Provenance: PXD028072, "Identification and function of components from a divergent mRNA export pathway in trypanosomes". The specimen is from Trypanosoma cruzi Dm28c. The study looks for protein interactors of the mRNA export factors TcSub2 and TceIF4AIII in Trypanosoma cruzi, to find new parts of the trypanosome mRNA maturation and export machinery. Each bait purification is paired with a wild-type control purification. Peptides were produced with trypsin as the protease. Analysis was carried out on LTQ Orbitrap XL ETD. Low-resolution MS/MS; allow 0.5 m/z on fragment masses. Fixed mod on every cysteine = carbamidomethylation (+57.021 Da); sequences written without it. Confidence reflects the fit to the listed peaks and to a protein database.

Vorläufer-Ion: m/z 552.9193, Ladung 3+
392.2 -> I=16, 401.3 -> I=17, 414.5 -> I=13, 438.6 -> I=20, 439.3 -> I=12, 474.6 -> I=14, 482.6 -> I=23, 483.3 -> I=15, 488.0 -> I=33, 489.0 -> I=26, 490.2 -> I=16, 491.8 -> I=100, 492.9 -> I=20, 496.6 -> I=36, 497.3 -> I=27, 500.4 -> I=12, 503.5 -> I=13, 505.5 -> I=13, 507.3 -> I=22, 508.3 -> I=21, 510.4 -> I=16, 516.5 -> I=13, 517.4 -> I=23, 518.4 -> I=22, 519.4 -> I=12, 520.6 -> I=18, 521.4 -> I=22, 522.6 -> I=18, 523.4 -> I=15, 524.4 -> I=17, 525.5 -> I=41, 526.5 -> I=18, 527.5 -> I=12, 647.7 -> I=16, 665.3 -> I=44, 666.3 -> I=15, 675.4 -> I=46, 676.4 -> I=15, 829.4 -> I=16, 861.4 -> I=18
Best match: KFSPSQPGYGSEGCR [very strong, 99%]
Mods: only the fixed ones | Elemental formula: C70H105N21O24S | Theoretical neutral mass: 1655.7362 Da | Precursor error: -0.1 ppm | Share of listed intensity explained: 43% | Bond coverage: 6 of 14 | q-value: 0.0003 | Source protein: Uncharacterized protein (TCDM_03880, V5BMN4) | Position in protein: 10-24 | Taxon: Trypanosoma cruzi
Explained peaks: 491.8 (y9^2+) | 675.4 (b6) | 665.3 (y6) | 525.5 (b10^2+) | 496.6 (b9^2+) | 488.0 (b9-H2O^2+) | 521.4 (y4) | 392.2 (y3) | 829.4 (b8) | 666.3 (y6 iso1) | 676.4 (b6 iso1)